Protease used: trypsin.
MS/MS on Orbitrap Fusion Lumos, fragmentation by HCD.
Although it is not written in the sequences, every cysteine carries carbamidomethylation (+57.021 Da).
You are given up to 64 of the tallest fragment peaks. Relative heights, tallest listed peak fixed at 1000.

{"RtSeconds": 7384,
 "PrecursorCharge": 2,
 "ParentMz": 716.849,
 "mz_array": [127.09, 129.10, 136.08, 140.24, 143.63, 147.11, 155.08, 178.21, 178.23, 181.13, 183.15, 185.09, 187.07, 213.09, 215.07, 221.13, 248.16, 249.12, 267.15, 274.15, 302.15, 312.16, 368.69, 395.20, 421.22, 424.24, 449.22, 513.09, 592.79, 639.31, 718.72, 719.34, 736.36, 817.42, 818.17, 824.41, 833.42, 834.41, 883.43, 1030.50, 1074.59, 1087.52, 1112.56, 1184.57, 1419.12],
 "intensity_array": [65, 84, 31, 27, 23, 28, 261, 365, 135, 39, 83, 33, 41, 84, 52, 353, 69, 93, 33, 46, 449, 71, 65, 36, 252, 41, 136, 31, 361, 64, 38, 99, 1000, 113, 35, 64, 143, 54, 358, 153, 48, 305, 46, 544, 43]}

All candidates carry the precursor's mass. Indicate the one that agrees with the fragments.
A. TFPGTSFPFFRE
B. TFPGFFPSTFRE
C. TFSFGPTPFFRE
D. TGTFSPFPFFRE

Answer: B

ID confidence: 99%
Peaks accounted for: 639.31 -> y5, 736.36 -> y6, 368.69 -> y6++, 883.43 -> y7, 1030.50 -> y8, 1087.52 -> y9, 1184.57 -> y10, 592.79 -> y10++, 249.12 -> b2, 719.34 -> y6-NH3, 221.13 -> a2, 127.09 -> internal PG-CO, 155.08 -> internal PG, 185.09 -> internal PS, 302.15 -> internal FPG, 449.22 -> internal FPGF